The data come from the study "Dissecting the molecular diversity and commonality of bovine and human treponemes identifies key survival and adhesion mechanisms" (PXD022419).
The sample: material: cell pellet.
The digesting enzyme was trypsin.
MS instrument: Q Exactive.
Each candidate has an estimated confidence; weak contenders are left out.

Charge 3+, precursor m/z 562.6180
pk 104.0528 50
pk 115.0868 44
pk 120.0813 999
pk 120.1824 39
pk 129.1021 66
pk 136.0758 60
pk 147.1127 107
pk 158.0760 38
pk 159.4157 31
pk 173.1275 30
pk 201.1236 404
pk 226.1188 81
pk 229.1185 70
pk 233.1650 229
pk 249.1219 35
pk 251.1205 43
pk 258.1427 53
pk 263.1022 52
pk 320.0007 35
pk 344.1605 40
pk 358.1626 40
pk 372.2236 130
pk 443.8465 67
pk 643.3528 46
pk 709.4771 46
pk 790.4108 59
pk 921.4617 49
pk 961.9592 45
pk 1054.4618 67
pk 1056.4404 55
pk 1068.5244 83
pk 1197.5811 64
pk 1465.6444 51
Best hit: LFDIEFMFRDPQK
Est. probability: 0.98
PTMs: none
Molecular formula: C79H116N18O21S
Precursor mass error: +2.3 ppm
Bond coverage: 7 of 12
From protein: Uncharacterized protein (FUT82_04710, A0A0B7GT66)
Position in protein: 40-52
Stretches of unproven order: L1-I4, R9-D10, P11-Q12
Peak labels: 104.0528 Imm-M | 120.0813 Imm-F | 129.1021 y1-18 | 147.1127 y1 | 201.1236 DI-28 internal | 226.1188 PQ internal | 229.1185 DI internal | 233.1650 a2 | 258.1427 y2-17 | 263.1022 FD internal | 358.1626 DIE internal | 372.2236 y3 | 643.3528 y5 | 790.4108 y6 | 921.4617 y7 | 1068.5244 y8 | 1197.5811 y9